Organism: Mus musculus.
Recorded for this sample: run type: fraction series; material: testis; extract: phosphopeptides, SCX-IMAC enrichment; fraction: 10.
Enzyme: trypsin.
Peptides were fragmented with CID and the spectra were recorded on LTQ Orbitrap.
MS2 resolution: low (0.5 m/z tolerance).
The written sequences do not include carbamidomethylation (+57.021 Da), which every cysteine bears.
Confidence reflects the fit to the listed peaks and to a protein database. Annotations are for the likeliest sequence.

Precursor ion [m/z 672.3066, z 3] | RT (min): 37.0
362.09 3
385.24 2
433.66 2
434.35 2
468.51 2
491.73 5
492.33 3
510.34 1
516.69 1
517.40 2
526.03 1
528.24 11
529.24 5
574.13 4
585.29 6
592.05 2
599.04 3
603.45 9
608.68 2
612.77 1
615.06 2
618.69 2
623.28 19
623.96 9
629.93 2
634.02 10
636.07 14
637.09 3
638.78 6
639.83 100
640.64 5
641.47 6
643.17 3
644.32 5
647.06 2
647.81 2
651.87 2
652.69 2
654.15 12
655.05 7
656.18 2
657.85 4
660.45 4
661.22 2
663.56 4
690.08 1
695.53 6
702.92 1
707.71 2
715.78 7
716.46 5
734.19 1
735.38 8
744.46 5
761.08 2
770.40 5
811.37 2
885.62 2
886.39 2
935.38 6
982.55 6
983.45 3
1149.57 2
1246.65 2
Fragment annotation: 528.24 y5 | 641.47 y6 | 770.40 y7 | 982.55 y9 | 491.73 y9²⁺ | 1149.57 y10 | 623.96 y11²⁺ | 715.78 y13²⁺ | 585.29 b6 | 654.15 b7-H2O | 468.51 b10-H3PO4²⁺ | 574.13 b12-H3PO4²⁺ | 638.78 b13-H3PO4²⁺ | 695.53 b14-H3PO4²⁺ | 735.38 b14-H2O²⁺ | 639.83 p-H3PO4³⁺ | 529.24 y5 iso1 | 983.45 y9 iso1
Suggested sequence: GRGGPCSPPS[+79.9663]PDELPANVK
Posterior probability: 0.90
Alternatives: GRGGPCS[+79.9663]PPSPDELPANVK (prob. 0.10)
Same sequence; the site is what is uncertain.
Modifications: phosphorylation on S10 | Elemental formula: C81H132N25O31PS | Theoretical neutral mass: 2013.8979 Da | Mass error: +0.0 ppm | Matched intensity: 55% | Taxon: Mus musculus